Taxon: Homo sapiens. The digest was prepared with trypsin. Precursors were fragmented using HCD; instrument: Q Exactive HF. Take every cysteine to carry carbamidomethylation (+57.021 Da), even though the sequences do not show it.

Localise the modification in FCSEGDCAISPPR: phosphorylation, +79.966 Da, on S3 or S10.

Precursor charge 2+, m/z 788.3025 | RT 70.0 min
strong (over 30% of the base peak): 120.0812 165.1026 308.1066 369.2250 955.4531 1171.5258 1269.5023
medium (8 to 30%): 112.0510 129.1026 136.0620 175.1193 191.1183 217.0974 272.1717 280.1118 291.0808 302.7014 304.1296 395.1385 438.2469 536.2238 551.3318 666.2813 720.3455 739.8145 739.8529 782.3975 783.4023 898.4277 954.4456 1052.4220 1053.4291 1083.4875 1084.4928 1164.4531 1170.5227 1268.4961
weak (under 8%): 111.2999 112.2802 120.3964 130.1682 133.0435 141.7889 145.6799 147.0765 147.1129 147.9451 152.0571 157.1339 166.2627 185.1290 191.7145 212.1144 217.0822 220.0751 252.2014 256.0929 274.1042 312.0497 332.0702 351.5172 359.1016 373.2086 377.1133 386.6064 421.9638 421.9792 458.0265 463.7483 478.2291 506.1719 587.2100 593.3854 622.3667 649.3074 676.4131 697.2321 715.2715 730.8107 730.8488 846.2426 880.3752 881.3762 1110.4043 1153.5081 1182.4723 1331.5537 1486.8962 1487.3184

Ion(s) b3 at 395.1385, y4 at 536.2238 and y9 at 1052.4220: match for S10, no match for S3. The modification is on S10: FCSEGDCAIS(ph)PPR.

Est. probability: 0.99
Fragment annotation: 120.0812 [immonium F]; 133.0435 [immonium C(cam)]; 157.1339 [internal-AI-CO]; 175.1193 [y1]; 185.1290 [internal-AI]; 217.0822 [internal-SE]; 256.0929 [internal-SEG-H2O]; 272.1717 [y2]; 274.1042 [internal-SEG]; 280.1118 [a2]; 308.1066 [b2]; 359.1016 [internal-CSE-H2O]; 369.2250 [y3]; 377.1133 [internal-CSE]; 395.1385 [b3]; 438.2469 [y4-H3PO4]; 506.1719 [b4-H2O]; 536.2238 [y4]; 551.3318 [y5-H3PO4]; 622.3667 [y6-H3PO4]; 649.3074 [y5]; 720.3455 [y6]; 782.3975 [y7-H3PO4]; 880.3752 [y7]; 954.4456 [y9-H3PO4]; 1052.4220 [y9]; 1083.4875 [y10-H3PO4]; 1170.5227 [y11-H3PO4]; 1268.4961 [y11]